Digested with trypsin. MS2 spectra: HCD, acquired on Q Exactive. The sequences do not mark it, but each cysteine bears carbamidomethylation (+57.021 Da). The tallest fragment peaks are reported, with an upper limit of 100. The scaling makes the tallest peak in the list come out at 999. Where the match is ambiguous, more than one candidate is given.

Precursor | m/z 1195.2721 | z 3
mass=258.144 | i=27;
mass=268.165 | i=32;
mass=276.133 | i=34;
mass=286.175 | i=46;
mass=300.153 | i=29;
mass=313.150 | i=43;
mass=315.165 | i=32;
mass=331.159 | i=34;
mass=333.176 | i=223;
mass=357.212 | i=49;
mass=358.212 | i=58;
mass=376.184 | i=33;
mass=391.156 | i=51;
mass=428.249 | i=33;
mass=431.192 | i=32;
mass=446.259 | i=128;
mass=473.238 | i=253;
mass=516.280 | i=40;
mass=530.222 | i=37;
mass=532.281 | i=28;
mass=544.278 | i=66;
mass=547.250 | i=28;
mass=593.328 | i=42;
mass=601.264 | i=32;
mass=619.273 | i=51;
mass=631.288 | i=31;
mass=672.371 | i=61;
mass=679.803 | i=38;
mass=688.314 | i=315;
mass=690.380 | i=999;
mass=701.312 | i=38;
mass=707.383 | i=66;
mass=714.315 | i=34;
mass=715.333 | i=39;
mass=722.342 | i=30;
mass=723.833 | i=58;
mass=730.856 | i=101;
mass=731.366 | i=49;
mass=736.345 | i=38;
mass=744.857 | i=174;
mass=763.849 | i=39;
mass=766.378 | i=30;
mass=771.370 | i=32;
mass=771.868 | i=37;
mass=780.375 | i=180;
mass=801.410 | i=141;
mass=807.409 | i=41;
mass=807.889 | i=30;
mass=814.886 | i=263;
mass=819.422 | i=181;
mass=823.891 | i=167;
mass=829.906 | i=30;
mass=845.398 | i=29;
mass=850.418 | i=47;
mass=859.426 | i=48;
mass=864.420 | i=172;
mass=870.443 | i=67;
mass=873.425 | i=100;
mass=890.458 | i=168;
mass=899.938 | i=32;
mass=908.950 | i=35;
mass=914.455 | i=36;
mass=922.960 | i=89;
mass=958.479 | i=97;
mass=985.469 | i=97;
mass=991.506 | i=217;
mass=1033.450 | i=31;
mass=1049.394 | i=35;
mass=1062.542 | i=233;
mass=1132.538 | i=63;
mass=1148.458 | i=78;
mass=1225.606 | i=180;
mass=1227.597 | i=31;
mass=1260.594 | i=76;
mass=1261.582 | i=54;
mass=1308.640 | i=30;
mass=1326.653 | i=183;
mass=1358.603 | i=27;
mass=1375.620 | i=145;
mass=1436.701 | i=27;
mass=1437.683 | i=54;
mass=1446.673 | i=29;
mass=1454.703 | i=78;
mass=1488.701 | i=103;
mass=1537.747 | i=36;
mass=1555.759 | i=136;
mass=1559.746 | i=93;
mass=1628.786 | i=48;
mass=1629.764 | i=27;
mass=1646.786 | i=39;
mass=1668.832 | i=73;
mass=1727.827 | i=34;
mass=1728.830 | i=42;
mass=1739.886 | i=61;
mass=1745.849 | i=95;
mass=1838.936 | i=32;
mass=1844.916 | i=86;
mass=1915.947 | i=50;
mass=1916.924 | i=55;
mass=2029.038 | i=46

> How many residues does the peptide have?
Residue count: 32.

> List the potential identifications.
VKVENHYDFQDIASVVALTQTYATAEPFIDAK
Estimated confidence: 0.98
Runners-up: none close

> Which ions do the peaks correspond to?
258.14 (internal-ASV), 268.17 (internal-SVV-H2O), 276.13 (internal-FQ), 286.18 (internal-SVV), 300.15 (internal-DIA), 313.15 (internal-TQT-H2O), 315.17 (y3-H2O), 331.16 (internal-TQT), 333.18 (y3), 357.21 (internal-KVE), 358.21 (internal-PFI), 376.18 (internal-FID), 428.25 (y4-H2O), 446.26 (y4), 473.24 (internal-PFID), 544.28 (internal-PFIDA), 593.33 (y5), 672.37 (y6-H2O), 679.80 (b11-NH3^2+), 688.31 (b11^2+), 690.38 (y6), 707.38 (b6), 736.35 (b12-NH3^2+), 744.86 (b12^2+), 771.37 (b13-H2O^2+), 771.87 (b13-NH3^2+), 780.38 (b13^2+), 801.41 (y7-H2O), 814.89 (b14-H2O^2+), 819.42 (y7), 823.89 (b14^2+), 864.42 (b15-H2O^2+), 870.44 (b7), 873.43 (b15^2+), 890.46 (y8), 922.96 (b16^2+), 958.48 (b17^2+), 985.47 (b8), 991.51 (y9), 1062.54 (y10), 1132.54 (b9), 1225.61 (y11), 1260.59 (b10), 1308.64 (y12-H2O), 1326.65 (y12), 1358.60 (b11-NH3), 1375.62 (b11), 1436.70 (y13-H2O), 1437.68 (y13-NH3), 1454.70 (y13), 1488.70 (b12), 1537.75 (y14-H2O), 1555.76 (y14), 1559.75 (b13), 1646.79 (b14), 1668.83 (y15), 1727.83 (b15-H2O), 1728.83 (b15-NH3), 1739.89 (y16), 1745.85 (b15), 1838.94 (y17), 1844.92 (b16), 1915.95 (b17), 2029.04 (b18)